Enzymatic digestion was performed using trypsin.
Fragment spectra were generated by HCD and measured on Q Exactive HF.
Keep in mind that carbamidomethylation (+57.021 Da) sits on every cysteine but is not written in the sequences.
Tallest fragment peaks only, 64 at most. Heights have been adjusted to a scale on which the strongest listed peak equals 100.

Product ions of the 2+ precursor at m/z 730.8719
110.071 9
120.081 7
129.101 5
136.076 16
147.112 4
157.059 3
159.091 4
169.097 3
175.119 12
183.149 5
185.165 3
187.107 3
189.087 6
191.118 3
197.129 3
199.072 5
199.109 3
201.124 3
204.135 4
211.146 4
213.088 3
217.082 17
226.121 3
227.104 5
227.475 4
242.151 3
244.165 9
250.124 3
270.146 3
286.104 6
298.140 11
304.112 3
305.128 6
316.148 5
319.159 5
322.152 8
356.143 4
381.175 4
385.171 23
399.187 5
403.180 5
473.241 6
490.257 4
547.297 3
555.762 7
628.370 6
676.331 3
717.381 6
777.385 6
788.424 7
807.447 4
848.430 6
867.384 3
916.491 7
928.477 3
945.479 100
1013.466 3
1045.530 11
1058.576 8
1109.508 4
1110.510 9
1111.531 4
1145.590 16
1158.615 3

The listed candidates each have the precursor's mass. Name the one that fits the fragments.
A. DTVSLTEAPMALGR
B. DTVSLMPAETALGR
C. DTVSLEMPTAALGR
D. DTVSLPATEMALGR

D, namely DTVSLPATEMALGR. The counts of b and y ions that match are 9 for A, 9 for B, 8 for C and 12 for D.

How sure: 0.99
Assignments: {"945.479": "y9", "385.171": "b4-H2O", "217.082": "b2", "1145.590": "y11", "175.119": "y1", "298.140": "b3-H2O", "1058.576": "y10", "189.087": "a2", "848.430": "y8", "473.241": "y9++", "777.385": "y7", "399.187": "int. PATE", "199.072": "b2-H2O", "316.148": "b3", "403.180": "b4", "547.297": "y5", "169.097": "int. PA", "201.124": "int. TV", "270.146": "int. PAT", "187.107": "int. VS", "676.331": "y6"}
Probably mixed in: SSEIEQAVQSLDR (2+), giving b3 304.112, y4 490.257, y6 717.381, y7 788.424